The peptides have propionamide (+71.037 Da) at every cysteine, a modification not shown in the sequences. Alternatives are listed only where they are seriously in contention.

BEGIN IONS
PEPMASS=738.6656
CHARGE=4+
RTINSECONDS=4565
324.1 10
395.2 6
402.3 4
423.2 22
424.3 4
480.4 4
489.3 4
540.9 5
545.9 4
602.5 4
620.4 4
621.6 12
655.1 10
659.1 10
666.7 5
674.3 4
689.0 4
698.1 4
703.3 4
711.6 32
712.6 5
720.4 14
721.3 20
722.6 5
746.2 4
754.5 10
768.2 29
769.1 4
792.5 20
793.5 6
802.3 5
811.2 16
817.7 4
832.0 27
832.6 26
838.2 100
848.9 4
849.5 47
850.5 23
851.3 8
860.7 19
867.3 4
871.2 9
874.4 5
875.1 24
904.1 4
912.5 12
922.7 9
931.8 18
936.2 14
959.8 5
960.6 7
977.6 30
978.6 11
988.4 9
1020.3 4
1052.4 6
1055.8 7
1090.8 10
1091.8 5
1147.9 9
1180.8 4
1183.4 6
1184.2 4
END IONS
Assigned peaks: 838.2 = y(24)+++ | 849.5 = y(9) | 977.6 = y(10) | 875.1 = b(16)++ | 850.5 = y(9) isotope | 792.5 = y(8) | 931.8 = b(17)++ | 811.2 = b(15)++ | 978.6 = y(10) isotope | 324.1 = b(3)-H2O | 754.5 = b(14)++ | 922.7 = b(17)-H2O++ | 988.4 = b(18)++ | 871.2 = y(25)+++ | 960.6 = y(10)-NH3 | 793.5 = y(8) isotope | 698.1 = b(13)++ | 489.3 = y(10)++ | 620.4 = y(6) | 402.3 = y(4) | 545.9 = y(11)++
Candidate: EIVVPTEQAAKDILIQLLQGGDFAALAK
Chance of being right: 0.99
PTMs: none | Formula: C134H223N33O41 | Precursor mass error: -1.6 ppm | Explained intensity: 48% | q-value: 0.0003 | Observed mass: 2950.633 Da | Order taken from the database: E1-V3, P5-I13, G21-D22, F23-A24, A25-K28

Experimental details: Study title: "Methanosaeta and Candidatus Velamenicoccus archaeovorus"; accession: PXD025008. Differential ultracentrifugation (10 000 S and 100 S), protein extraction, SDS-PAGE with 10 slices per lane, in-gel trypsin digestion, C18 ZipTip cleanup, Easy-nLC II nano-HPLC with LTQ Orbitrap Velos MS/MS. Experimental condition: run type: fraction series; organism: Methanosaeta and Candidatus Velamenicoccus archaeovorus (enrichment culture); material: cells; medium: methanogenic medium with limonene as carbon source; extract: 10 000 S pellet (10kS cells); fraction: gel slice 10. Proteins were cut into peptides with trypsin. Spectra were acquired by CID fragmentation; the instrument was LTQ Orbitrap Velos. Low-resolution MS/MS; allow 0.5 m/z on fragment masses.